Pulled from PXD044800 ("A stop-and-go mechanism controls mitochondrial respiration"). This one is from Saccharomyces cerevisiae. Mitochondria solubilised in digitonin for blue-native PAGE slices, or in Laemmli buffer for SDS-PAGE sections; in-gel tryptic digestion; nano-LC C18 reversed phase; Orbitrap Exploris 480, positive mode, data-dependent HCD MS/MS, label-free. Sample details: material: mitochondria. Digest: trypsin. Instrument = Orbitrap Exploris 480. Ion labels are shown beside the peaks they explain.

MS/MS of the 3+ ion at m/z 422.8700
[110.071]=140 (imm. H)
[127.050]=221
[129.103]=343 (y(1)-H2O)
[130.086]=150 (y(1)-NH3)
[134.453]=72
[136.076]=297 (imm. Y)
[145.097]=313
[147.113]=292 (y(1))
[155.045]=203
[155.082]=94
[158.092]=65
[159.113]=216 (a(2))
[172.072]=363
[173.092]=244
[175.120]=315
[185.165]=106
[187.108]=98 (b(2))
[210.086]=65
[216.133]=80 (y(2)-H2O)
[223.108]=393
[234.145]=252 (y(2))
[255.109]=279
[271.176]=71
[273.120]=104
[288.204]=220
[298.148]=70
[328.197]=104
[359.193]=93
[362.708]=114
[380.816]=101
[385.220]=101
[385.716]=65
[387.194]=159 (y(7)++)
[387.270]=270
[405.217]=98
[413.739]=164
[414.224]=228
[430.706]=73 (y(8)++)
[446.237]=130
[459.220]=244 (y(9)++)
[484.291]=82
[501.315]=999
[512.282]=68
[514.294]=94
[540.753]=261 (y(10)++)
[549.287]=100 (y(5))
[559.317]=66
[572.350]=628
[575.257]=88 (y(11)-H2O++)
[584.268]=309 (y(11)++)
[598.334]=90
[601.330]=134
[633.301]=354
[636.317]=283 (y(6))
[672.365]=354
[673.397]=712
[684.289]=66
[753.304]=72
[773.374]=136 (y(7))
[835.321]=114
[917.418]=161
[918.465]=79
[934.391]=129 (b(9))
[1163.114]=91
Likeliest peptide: VSYGSHSSEVSK
Certainty: 0.99
Modifications: none | Theoretical neutral mass: 1265.5888 Da | Matched intensity: 29% | Backbone bonds with an ion: 10 of 11 | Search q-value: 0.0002 | Source protein: Cytochrome b termination protein 1 (CBT1, P36038) | Position in protein: 2-13 | Taxon: Saccharomyces cerevisiae | Order not fixed by the main ion series: S8-E9
Another precursor seems to contribute: GNTANVLR, charge 2, m/z 422.74; its peaks: b(2) 172.072, y(1) 175.120, b(3) 273.120, y(2) 288.204, y(3) 387.270, y(4) 501.315, y(5) 572.350, y(6) 673.397